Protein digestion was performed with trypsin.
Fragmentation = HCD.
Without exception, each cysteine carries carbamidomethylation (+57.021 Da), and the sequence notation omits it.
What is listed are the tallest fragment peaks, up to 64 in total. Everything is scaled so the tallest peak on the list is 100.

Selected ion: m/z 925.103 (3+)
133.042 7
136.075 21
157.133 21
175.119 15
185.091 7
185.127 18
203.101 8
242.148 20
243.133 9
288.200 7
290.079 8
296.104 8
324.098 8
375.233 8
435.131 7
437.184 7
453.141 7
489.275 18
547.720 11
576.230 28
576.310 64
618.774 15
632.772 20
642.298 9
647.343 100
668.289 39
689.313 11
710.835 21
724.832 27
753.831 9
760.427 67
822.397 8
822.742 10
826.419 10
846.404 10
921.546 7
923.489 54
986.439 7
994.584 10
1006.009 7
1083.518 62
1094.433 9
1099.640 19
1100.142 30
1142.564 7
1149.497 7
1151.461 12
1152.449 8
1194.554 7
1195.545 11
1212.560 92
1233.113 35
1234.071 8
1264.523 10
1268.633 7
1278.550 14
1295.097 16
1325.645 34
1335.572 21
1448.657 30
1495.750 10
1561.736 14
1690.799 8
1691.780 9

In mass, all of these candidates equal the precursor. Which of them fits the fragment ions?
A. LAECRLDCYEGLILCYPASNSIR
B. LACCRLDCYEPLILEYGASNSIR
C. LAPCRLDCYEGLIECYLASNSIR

C
Number of matched b and y ions: 8 for A, 8 for B and 22 for C.

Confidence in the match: confident
Fragment assignments:
133.042	C(cam) immonium
136.075	Y immonium
157.133	a2
175.119	y1
185.127	b2
243.133	int. IE
288.200	y2
290.079	int. EC
296.104	int. CY-CO
324.098	int. CY
375.233	y3
435.131	int. CYE-H2O
437.184	int. CYL
453.141	int. CYE
489.275	y4
576.310	y5
642.298	int. PCRLD
647.343	y6
668.289	b11++
724.832	b12++
760.427	y7
826.419	b7
923.489	y8
986.439	b8
1083.518	y9
1194.554	y10-H2O
1195.545	y10-NH3
1212.560	y10
1278.550	b10
1295.097	y21++
1325.645	y11
1335.572	b11
1448.657	b12
1495.750	y13
1561.736	b13